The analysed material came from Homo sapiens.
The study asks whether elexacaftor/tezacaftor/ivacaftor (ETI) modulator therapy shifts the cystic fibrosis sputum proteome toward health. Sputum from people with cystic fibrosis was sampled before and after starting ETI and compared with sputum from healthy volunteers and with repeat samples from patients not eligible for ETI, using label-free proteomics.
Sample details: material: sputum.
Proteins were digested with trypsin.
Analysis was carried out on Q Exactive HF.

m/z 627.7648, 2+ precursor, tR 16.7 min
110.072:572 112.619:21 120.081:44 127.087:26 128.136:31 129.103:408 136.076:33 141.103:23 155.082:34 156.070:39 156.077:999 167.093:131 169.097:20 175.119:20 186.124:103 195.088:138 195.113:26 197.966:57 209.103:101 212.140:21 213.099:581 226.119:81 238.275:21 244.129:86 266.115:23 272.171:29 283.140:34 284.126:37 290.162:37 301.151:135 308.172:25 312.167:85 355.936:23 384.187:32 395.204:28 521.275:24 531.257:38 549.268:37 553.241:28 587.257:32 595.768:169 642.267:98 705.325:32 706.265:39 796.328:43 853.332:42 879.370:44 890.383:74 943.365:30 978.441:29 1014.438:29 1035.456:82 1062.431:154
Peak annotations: 156.08: y1 | 213.10: y2 | 312.17: y3 | 706.27: y6 | 853.33: y7 | 186.12: b2 | 301.15: b3 | 549.27: b5 | 796.33: b7 | 943.37: b8 | 195.09: y2-18 | 395.20: y4-64 | 642.27: y6-64 | 890.38: y8-64 | 1062.43: y10-64 | 169.10: b2-17 | 283.14: b3-18 | 284.13: b3-17 | 384.19: b4-18 | 531.26: b5-18 | 879.37: b8-64 | 978.44: b9-64 | 1035.46: b10-64 | 521.28: a5 | 595.77: precursor-64(2+) | 110.07: H immonium | 120.08: F immonium
Peptide candidates:
- KGDTFSC[Carbamidomethyl]M[Oxidation]VGH (high, 99%)
Formula: C51H79N15O18S2 | Calculated mass: 1253.5169 Da | Error: -1.5 ppm | Cleavages seen: 8 of 10 | Protein: Immunoglobulin heavy constant alpha 1 (IGHA1, P01876) | Location: 307-317 | Measured neutral mass: 1253.515 Da | Termini: one end was not made by the enzyme